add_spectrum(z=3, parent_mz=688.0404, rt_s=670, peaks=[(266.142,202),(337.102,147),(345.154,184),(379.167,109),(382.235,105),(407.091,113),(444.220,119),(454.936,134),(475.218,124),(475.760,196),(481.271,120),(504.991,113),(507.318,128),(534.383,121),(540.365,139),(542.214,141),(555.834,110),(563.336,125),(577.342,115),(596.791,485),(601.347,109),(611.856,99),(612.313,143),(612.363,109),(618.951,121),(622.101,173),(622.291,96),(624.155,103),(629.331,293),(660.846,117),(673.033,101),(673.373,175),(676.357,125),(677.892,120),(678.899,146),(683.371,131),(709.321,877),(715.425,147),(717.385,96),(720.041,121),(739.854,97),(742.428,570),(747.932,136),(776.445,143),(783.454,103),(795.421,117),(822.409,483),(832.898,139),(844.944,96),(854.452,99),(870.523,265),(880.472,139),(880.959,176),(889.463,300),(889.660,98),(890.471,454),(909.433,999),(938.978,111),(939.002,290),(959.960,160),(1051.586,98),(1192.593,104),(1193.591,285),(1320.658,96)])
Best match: (+57.02)-KVAC(+57.02)LIKPSVSISFNGER
Probability: 60%
Also possible: K(+57.02)VAC(+57.02)LIKPSVSISFNGER - 25%
The peaks do not settle the modification site.
Annotation (best match): {"y8": 909.433, "y6": 709.321, "b6": 742.428, "y11++": 596.791, "y7": 822.409, "y16++": 889.463, "y17++": 939.002, "b7": 870.523, "y16-NH3++": 880.959, "b5-NH3": 612.313, "y16-H2O++": 880.472, "y4": 475.218, "y12++": 660.846, "b10++": 577.342, "b11-H2O++ M+1": 612.363, "y11": 1192.593, "b11-H2O++": 611.856, "y13++": 717.385, "y5": 622.291, "y15-H2O++": 844.944}

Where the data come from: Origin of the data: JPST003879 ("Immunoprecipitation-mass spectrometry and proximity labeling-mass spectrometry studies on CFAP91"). Taxonomy: Mus musculus. The sample was digested using trypsin.